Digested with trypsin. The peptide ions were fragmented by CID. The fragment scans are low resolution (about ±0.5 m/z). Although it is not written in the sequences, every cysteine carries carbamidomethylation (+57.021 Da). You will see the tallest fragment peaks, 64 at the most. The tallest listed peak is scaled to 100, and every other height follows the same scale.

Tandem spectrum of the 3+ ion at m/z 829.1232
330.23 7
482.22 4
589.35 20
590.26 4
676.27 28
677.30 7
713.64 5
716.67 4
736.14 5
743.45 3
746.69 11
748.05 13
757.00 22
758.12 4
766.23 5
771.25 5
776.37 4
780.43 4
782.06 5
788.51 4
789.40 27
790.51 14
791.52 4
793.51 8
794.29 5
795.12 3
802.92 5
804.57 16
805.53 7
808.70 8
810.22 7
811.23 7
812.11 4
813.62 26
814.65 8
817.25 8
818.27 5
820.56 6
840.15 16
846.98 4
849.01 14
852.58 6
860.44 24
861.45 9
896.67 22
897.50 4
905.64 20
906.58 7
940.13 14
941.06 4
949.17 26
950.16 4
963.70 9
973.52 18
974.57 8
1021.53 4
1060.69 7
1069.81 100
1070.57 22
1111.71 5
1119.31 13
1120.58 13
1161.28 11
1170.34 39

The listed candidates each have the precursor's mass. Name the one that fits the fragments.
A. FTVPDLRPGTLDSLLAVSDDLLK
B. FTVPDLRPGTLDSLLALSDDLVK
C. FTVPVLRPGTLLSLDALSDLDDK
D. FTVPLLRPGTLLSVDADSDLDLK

It's B: FTVPDLRPGTLDSLLALSDDLVK. For the b and y ions, the match counts are 13 for A, 18 for B, 10 for C and 7 for D.

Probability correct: 99%
Fragment assignments:
- 589.35: y5
- 676.27: y6
- 677.30: y6 isotope
- 746.69: y21+++
- 748.05: b14-H2O++
- 757.00: b14++
- 789.40: y7
- 790.51: y7 isotope
- 804.57: b15-H2O++
- 813.62: b15++
- 840.15: b16-H2O++
- 849.01: b16++
- 860.44: y8
- 861.45: y8 isotope
- 896.67: b17-H2O++
- 905.64: b17++
- 940.13: b18-H2O++
- 949.17: b18++
- 963.70: y18++
- 973.52: y9
- 974.57: y9 isotope
- 1069.81: y20++
- 1119.31: y21++
- 1120.58: b21++
- 1161.28: b22-H2O++ or y22-NH3++
- 1170.34: b22++